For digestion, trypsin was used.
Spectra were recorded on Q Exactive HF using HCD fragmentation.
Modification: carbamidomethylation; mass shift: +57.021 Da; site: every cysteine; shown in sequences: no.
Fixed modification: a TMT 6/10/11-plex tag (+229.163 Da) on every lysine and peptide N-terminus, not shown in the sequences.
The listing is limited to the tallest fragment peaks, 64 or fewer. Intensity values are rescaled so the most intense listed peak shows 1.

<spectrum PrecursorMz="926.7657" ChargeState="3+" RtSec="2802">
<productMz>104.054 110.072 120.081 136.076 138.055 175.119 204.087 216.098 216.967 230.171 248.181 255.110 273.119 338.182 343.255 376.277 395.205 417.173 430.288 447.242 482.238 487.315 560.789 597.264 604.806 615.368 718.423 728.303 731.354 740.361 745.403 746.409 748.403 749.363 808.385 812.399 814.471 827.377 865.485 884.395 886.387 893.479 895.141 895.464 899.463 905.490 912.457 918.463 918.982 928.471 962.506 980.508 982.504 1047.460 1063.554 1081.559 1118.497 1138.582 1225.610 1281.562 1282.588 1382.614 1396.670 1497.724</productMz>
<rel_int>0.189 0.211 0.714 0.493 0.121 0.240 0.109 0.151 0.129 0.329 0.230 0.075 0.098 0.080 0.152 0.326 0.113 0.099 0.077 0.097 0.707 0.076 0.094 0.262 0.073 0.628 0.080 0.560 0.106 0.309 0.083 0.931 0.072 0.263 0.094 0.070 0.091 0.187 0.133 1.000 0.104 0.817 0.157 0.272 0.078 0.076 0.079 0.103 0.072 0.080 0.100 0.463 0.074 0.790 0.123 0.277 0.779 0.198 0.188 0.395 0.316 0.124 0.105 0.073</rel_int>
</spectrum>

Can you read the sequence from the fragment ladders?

For the precursor at m/z 926.7657 in charge state 3+, the neutral mass is 2777.275 Da.

The y ions, taken from the C-terminus, build up from water plus a proton (19.018):
y1 175.119: +156.101 = R
y2 338.182: +163.063 = Y
y3 395.205: +57.023 = G
y4 482.238: +87.033 = S
y5 597.264: +115.026 = D
y6 728.303: +131.039 = M
y7 827.377: +99.074 = V
y8 884.395: +57.018 = G
y9 1047.460: +163.065 = Y
y10 1118.497: +71.037 = A
y11 1281.562: +163.065 = Y
y12 1382.614: +101.052 = T
Delta mass, final y ion to intact peptide (MH+): 1395.67 = an open gap

Take a proton (1.007) as the start and read the b series from the N-terminus:
b1 343.255: +342.248 = L/I with the terminal +229.16
b2 430.288: +87.033 = S
b3 487.315: +57.027 = G
b4 615.368: +128.053 = Q
b5 746.409: +131.041 = M
b6 893.479: +147.070 = F
b7 980.508: +87.029 = S
b8 1081.559: +101.051 = T
b9 1138.582: +57.023 = G
b10 1225.610: +87.028 = S
b12 1396.670: +171.060 = a gap consistent with G + N
b13 1497.724: +101.054 = T

So far the sequence reads LSGQMFSTGS{171.060}TYAYGVMDSGYR, with masses in place of the unread parts. Read L as L or I.

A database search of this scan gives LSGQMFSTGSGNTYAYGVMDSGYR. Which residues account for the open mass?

Gap 171.060 -> GN (171.064)
Whole peptide: calculated 2777.263 Da, measured 2777.275.

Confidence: near certain
Labelled peaks:
- y1 +R, 175.119
- y2 +Y, 338.182
- y3 +G, 395.205
- y4 +S, 482.238
- y5 +D, 597.264
- y6 +M, 728.303
- y7 +V, 827.377
- y8 +G, 884.395
- y9 +Y, 1047.460
- y10 +A, 1118.497
- y11 +Y, 1281.562
- y12 +T, 1382.614
- b1 +L, 343.255
- b2 +S, 430.288
- b3 +G, 487.315
- b4 +Q, 615.368
- b5 +M, 746.409
- b6 +F, 893.479
- b7 +S, 980.508
- b8 +T, 1081.559
- b9 +G, 1138.582
- b10 +S, 1225.610
- b12 +GN, 1396.670
- b13 +T, 1497.724
- b7-18, 962.506
- b8-18, 1063.554
- a6, 865.485
- NT internal, 216.098
- SGQ-18 internal, 255.110
- SGQ internal, 273.119
- Imm-M, 104.054
- Imm-F, 120.081
- Imm-Y, 136.076
- tag ion, 230.171